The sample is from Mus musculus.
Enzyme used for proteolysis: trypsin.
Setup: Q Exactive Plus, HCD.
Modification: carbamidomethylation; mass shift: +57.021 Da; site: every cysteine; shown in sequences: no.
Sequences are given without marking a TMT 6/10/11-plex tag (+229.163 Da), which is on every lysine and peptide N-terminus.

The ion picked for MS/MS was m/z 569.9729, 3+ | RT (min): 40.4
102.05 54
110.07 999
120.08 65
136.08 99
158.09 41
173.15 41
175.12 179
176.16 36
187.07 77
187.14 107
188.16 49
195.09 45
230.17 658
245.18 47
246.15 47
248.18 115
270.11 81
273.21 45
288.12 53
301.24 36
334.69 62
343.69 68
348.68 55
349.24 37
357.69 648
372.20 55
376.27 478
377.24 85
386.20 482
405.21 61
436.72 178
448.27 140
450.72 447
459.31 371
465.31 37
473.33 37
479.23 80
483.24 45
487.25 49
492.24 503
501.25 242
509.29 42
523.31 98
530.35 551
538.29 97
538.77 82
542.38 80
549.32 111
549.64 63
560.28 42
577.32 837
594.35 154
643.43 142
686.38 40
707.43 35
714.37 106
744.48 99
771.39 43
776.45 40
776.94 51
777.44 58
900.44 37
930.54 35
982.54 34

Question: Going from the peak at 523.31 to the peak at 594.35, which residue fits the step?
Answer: The match is alanine (A): gap 71.04, residue mass 71.04.

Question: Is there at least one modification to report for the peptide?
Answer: Yes, it bears oxidation on M10.

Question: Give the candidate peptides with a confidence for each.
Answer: FAEHGETLAM(+15.99)K
Conf.: 0.99

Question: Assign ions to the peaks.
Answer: y1 at 376.27, y2 at 523.31, y3 at 594.35, y4 at 707.43, b1 at 377.24, b2 at 448.27, b3 at 577.32, b4 at 714.37, b4 2+ at 357.69, b5 at 771.39, b5 2+ at 386.20, b6 at 900.44, b6 2+ at 450.72, b7 2+ at 501.25, y2-CH4SO at 459.31, y3-CH4SO at 530.35, y4-CH4SO at 643.43, y5-CH4SO at 744.48, y7-CH4SO at 930.54, b4-H2O 2+ at 348.68, b7-H2O 2+ at 492.24, a1 at 349.24, a3 at 549.32, a4 at 686.38, internal GE at 187.07, internal HG at 195.09, internal GET-H2O at 270.11, internal GET at 288.12, Imm-E at 102.05, Imm-H at 110.07, Imm-F at 120.08, intact tag at 230.17

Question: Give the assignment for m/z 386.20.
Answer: For m/z 386.20, the assignment is b5 2+: the first 5 residues (FAEHG), charge 2+.

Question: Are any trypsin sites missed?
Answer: None.

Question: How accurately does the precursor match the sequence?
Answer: Error -5.8 ppm vs. calculated m/z 569.9762.

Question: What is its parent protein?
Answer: N-alpha-acetyltransferase 15, NatA auxiliary subunit (Naa15, Q80UM3), residues 42 to 52 (other genes whose proteins hold it: 1).